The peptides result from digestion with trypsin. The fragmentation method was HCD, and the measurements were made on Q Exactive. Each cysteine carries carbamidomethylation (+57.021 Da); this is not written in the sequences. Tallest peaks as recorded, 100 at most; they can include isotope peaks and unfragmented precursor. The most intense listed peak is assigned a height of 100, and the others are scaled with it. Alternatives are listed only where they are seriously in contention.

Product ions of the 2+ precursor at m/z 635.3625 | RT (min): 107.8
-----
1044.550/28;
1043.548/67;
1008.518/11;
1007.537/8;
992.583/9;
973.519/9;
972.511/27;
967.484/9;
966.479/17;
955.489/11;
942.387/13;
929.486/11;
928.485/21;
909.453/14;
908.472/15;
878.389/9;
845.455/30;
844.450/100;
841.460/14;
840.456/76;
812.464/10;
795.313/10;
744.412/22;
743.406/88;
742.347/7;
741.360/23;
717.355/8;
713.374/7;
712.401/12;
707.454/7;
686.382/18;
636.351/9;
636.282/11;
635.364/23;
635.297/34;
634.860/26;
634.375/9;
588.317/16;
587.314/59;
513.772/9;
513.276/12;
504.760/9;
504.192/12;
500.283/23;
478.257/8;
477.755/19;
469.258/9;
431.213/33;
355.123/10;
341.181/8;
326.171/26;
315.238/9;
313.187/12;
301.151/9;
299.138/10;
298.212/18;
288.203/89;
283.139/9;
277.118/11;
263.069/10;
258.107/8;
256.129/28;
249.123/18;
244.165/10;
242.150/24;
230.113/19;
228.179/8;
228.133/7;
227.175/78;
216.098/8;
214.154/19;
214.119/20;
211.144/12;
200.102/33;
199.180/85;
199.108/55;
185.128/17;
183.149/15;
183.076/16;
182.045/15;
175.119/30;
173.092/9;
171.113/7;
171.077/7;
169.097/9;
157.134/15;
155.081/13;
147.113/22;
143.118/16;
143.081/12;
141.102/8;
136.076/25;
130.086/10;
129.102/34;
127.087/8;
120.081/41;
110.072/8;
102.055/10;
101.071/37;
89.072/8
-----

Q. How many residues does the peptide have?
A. Number of residues: 12.

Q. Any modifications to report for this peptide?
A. No.

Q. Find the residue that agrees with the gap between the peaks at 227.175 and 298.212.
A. Gap 71.037: alanine (A), residue mass 71.037.

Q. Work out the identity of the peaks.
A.
* 175.119 = y1
* 288.203 = y2
* 500.283 = y4
* 587.314 = y5
* 686.382 = y6
* 743.406 = y7
* 844.450 = y8
* 972.511 = y9
* 1043.548 = y10
* 227.175 = b2
* 298.212 = b3
* 955.489 = y9-NH3
* 477.755 = y9-H2O(2+)
* 513.276 = y10-H2O(2+)
* 199.180 = a2
* 635.364 = parent(2+)
* 283.139 = int(AQT-H2O)
* 301.151 = int(AQT)
* 313.187 = int(LAQ)
* 326.171 = int(PDI)
* 341.181 = int(GVSP)
* 101.071 = imm. Q
* 228.179 = b2 M+1
* 478.257 = y9-H2O(2+) M+1
* 588.317 = y5 M+1
* 744.412 = y7 M+1
* 845.455 = y8 M+1
* 973.519 = y9 M+1
* 1044.550 = y10 M+1

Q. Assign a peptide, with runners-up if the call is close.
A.
#1 ILAQTGVSPDIR, 99%

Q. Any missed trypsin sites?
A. Missed sites: 0.

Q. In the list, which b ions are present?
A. b2 and b3.